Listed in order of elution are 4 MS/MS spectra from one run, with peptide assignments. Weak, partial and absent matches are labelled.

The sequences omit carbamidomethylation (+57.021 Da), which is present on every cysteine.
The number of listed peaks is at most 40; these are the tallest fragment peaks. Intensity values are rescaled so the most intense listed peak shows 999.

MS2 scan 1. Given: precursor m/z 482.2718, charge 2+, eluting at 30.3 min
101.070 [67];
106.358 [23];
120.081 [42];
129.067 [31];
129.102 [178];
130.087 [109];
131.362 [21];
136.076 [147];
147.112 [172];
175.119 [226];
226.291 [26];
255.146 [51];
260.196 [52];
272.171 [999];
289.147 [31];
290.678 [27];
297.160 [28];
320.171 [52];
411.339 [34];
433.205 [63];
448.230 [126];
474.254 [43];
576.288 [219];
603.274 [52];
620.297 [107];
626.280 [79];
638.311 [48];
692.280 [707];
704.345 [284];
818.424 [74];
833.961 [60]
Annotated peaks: 101.07: Q immonium | 129.10: y1-H2O+ | 130.09: y1-NH3+ | 136.08: Y immonium | 147.11: y1+ | 260.20: y2+ | 320.17: b2+ | 448.23: b3+ | 576.29: b4+ | 704.35: b5+
Best hit: RYQQQLK, highly likely

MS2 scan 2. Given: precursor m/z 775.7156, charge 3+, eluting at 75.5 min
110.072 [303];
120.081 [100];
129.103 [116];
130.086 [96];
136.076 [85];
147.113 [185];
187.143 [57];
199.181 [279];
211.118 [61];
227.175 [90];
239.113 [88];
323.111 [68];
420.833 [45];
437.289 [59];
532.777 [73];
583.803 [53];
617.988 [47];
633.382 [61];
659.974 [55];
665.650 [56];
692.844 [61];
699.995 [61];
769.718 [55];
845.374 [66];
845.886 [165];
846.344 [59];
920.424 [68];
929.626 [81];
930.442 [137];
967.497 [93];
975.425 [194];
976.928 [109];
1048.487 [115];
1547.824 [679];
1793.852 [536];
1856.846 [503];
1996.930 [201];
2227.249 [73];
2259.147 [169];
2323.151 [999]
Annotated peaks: nothing assigned
Best hit: unassigned

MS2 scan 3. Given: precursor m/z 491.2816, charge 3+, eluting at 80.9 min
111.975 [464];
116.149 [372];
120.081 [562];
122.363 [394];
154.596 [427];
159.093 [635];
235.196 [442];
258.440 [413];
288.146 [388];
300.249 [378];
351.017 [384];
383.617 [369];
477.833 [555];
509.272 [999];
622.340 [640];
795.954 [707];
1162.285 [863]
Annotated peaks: nothing assigned
Best hit: none found

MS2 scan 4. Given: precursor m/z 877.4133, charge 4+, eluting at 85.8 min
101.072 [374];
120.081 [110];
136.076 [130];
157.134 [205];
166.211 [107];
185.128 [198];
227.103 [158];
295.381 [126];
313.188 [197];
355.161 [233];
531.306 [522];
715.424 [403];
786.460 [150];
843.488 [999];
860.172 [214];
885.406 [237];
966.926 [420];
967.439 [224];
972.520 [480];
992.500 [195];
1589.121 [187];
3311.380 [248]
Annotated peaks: nothing assigned
Best hit: unassigned

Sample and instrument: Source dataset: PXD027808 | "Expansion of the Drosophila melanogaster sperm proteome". Species sampled: Drosophila melanogaster. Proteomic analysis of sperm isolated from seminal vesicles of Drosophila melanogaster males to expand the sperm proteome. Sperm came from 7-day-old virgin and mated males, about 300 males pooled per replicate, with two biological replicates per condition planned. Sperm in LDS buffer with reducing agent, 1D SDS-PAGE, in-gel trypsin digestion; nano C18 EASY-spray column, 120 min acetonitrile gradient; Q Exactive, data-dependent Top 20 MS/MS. The sample: strain: w1118; material: sperm from seminal vesicles; time: 7 days old; medium: cornmeal medium. Enzymatic digestion was performed using trypsin. Mass spectrometer used: Q Exactive.